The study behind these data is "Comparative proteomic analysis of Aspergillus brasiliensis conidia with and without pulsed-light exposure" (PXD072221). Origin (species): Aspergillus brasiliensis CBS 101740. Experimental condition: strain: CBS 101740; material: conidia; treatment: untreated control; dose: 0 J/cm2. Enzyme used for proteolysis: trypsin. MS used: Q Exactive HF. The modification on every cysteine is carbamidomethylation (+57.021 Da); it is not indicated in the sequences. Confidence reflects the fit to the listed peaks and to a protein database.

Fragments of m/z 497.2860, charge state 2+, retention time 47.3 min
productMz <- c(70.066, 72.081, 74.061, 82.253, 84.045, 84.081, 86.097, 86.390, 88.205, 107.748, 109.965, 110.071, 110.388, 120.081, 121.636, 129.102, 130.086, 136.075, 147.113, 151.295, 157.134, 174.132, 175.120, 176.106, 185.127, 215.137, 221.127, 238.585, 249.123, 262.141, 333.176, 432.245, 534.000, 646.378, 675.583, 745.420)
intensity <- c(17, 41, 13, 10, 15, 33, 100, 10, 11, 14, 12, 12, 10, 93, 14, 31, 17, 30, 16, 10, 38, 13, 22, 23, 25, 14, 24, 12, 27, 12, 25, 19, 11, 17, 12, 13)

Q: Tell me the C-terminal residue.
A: K (lysine).

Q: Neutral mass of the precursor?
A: That works out to 992.557 Da: (m/z − 1.00728) × 2.

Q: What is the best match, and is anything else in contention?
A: FTVTLVADK
How sure: 0.99
Not ruled out: n/a

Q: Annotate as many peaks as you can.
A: 147.11 = y1; 262.14 = y2; 333.18 = y3; 432.25 = y4; 646.38 = y6; 249.12 = b2; 129.10 = y1-H2O; 130.09 = y1-NH3; 221.13 = a2; 215.14 = int(TL); 72.08 = imm. V; 74.06 = imm. T; 84.08 = imm. K-NH3; 86.10 = imm. L/I; 120.08 = imm. F

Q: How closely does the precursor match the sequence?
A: Computed m/z 497.2844, giving +3.2 ppm error.